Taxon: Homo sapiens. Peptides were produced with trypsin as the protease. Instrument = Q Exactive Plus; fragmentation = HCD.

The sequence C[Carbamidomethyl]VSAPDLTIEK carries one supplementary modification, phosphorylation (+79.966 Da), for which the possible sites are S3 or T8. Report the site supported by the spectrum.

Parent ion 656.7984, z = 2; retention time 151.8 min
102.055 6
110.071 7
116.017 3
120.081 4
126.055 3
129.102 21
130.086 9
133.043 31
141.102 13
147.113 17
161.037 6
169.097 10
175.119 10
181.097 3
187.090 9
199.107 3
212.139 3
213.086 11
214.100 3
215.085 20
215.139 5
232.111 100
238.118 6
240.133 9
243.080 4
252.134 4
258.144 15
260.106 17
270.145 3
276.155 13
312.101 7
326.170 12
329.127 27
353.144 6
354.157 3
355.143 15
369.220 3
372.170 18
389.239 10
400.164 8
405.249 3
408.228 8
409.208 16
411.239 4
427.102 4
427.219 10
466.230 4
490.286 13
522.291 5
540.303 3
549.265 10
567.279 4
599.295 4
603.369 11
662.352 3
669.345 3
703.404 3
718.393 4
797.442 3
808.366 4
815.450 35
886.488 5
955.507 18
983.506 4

Putting the modification on S3 matches y4 at 490.286, y5 at 603.369 and y7 at 815.450; putting it on T8 does not. It is on S3, making the peptide C[Carbamidomethyl]VS[Phospho]APDLTIEK.

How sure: near certain, 99%
Peak annotations:
  102.055 immonium E
  129.102 y1-18
  130.086 y1-17
  133.043 a1
  141.102 int AP-28
  147.113 y1
  169.097 int AP
  213.086 int PD
  215.139 int LT
  232.111 a2
  258.144 y2-18
  260.106 b2
  276.155 y2
  326.170 int PDL
  329.127 b3-98
  389.239 y3
  400.164 b4-98
  408.228 y7(2+)
  427.102 b3
  427.219 int PDLT
  490.286 y4
  540.303 int PDLTI
  603.369 y5
  669.345 int PDLTIE
  718.393 y6
  797.442 y7-18
  815.450 y7
  886.488 y8
  955.507 y9-98